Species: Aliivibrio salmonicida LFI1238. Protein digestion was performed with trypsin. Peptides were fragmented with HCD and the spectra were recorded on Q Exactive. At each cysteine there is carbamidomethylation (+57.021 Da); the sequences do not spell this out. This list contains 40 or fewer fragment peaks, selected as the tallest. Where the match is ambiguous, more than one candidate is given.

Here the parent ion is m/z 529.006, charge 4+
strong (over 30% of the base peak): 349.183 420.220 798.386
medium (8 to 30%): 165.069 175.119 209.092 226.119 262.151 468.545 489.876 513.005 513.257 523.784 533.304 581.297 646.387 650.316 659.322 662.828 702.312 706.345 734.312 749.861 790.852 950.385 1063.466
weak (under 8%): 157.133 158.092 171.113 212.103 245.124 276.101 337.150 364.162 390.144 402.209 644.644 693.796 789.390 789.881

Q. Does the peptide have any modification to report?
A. Yes. The peptide carries the following: oxidation on M1.

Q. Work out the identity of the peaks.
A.
* 420.22 = y4
* 798.39 = y14^2+
* 349.18 = y3
* 706.35 = y12^2+
* 749.86 = y13^2+
* 533.30 = y5
* 175.12 = y1
* 734.31 = b12^2+
* 646.39 = y6
* 523.78 = y9^2+
* 513.26 = precursor-64^4+ isotope
* 581.30 = y10^2+
* 513.01 = precursor-64^4+
* 662.83 = y11^2+
* 262.15 = y2
* 790.85 = b13^2+
* 489.88 = b12^3+
* 402.21 = y4-18
* 212.10 = b2-64
* 390.14 = b3
* 245.12 = y2-17
* 158.09 = y1-17
* 276.10 = b2
* 789.88 = y14-17^2+

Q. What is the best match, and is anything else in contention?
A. M(ox)QNKPSSYDREDLLASSR - very strong

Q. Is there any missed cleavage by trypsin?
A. 1 missed, following R10.